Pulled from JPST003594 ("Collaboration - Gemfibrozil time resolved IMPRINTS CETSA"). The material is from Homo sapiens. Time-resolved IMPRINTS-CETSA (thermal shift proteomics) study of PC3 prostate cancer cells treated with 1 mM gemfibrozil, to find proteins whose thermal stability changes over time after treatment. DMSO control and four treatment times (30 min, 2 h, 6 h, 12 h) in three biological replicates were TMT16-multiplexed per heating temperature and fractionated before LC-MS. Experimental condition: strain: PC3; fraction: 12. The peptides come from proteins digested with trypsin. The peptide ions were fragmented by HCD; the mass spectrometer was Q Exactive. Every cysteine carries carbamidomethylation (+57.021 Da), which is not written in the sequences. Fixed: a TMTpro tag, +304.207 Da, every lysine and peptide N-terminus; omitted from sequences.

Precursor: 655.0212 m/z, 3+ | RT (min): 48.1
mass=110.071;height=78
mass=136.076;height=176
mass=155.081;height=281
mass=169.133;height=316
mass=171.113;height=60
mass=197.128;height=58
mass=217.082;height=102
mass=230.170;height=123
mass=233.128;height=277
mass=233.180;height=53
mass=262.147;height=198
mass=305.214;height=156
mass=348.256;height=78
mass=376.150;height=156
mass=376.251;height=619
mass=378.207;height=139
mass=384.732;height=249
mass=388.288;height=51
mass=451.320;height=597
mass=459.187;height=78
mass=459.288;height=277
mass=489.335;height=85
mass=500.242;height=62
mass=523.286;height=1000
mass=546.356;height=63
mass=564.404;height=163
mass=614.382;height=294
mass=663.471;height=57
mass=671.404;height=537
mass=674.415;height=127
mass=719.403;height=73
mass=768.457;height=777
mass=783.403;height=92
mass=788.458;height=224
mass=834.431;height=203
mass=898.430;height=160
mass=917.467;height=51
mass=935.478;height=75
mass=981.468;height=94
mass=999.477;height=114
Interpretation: AM(ox)PYDTPVPGYK
Reliability: almost certain
Elemental formula: C78[13C]14H141N15[15N]4O25S
Cleavages seen: 9 of 11
Taxon: Homo sapiens
Termini: one end was not made by the enzyme
Stretches of unproven order: P3-Y4, P7-V8
Annotated peaks:
y1 +K	451.320
y2 +Y	614.382
y3 +G	671.404
y4 +P	768.457
y4^2	384.732
b1 +A	376.251
b2 +M(ox)	523.286
b4 +PY	783.403
b5 +D	898.430
b6 +T	999.477
b2-64	459.288
b4-64	719.403
b5-64	834.431
b6-64	935.478
b6-18	981.468
a1	348.256
int(PG)	155.081
int(PV-28)	169.133
int(PV)	197.128
int(DT)	217.082
int(PYD)	376.150
immonium Y	136.076
intact tag	305.214